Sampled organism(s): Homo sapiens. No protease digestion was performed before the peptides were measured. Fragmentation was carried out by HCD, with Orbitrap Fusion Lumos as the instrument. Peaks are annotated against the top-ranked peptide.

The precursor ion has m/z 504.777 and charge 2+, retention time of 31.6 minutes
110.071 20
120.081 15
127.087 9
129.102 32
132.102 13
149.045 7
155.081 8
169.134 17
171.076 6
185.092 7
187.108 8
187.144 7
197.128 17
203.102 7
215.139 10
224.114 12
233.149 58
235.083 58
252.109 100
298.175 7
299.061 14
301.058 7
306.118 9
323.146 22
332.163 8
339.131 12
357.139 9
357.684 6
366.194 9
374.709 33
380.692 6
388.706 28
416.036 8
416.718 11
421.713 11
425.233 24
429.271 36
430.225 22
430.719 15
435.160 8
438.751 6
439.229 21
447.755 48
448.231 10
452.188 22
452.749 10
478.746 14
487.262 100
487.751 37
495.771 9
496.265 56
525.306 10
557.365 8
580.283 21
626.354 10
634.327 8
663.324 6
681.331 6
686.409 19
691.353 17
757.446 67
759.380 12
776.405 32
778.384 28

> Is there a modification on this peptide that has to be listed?
Negative.

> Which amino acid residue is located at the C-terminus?
L/I, leucine or isoleucine.

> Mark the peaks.
132.102 = y1, 233.149 = y2, 429.271 = y4, 557.365 = y5, 686.409 = y6, 757.446 = y7, 447.755 = y8^2+, 252.109 = b2, 323.146 = b3, 452.188 = b4, 580.283 = b5, 776.405 = b7, 388.706 = b7^2+, 439.229 = b8^2+, 215.139 = y2-H2O, 438.751 = y8-H2O^2+, 235.083 = b2-NH3, 306.118 = b3-NH3, 435.160 = b4-NH3, 759.380 = b7-NH3, 430.225 = b8-H2O^2+, 430.719 = b8-NH3^2+, 224.114 = a2, 495.771 = parent-H2O^2+, 496.265 = parent-NH3^2+, 169.134 = int(PV-CO), 197.128 = int(PV), 298.175 = int(PVT), 110.071 = imm H

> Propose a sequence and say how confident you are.
NHAEKPVTL - confident, 99%

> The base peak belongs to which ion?
For m/z 252.109, the assignment is b2: the first 2 residues (NH), charge 1+.

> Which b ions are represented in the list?
b2, b3, b4, b5, b7 and b8.

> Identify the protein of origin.
Very large A-kinase anchor protein (CRYBG3, Q68DQ2), residues 81 to 89.

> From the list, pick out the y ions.
y1, y2, y4, y5, y6, y7 and y8.